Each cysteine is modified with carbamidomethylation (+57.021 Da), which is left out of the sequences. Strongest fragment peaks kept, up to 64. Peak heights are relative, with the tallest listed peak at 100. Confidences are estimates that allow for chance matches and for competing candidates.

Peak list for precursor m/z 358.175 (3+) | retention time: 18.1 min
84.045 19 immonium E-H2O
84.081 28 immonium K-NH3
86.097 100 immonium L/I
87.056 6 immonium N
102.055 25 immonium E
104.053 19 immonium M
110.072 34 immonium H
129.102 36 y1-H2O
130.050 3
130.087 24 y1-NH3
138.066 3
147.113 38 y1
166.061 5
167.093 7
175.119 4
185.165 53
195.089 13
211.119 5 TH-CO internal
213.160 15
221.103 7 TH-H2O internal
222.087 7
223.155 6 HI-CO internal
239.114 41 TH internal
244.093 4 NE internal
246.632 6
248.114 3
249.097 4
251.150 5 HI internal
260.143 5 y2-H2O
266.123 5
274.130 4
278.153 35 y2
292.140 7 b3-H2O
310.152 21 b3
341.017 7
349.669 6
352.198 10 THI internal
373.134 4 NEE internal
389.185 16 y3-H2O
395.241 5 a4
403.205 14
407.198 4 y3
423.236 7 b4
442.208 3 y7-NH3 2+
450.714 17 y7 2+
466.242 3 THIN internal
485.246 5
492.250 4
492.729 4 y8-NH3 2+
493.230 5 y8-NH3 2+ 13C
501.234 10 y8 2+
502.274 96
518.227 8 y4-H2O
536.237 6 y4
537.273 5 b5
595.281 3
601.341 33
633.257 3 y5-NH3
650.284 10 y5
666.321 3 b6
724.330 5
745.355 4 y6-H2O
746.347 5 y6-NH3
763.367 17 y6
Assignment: ATHINEEMK - 0.99
PTMs: none | Formula: C44H73N13O16S | Calculated monoisotopic mass: 1071.5019 Da | Explained intensity: 67% | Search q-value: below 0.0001 | From protein: NADP-dependent malic enzyme (Conversion of malate into pyruvate) (BATR1942_12395, A0ABN3ZC88) | Residues: 333-341 | Precursor neutral mass: 1071.503 Da | Order not fixed by the main ion series: none

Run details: Organism: Bacillus atrophaeus ATCC 9372. The sample: strain: ATCC 9372; material: spores; extract: SDS-PAGE single band, trypsin digest. Proteins were digested with trypsin. Mass spectrometer used: Q Exactive HF.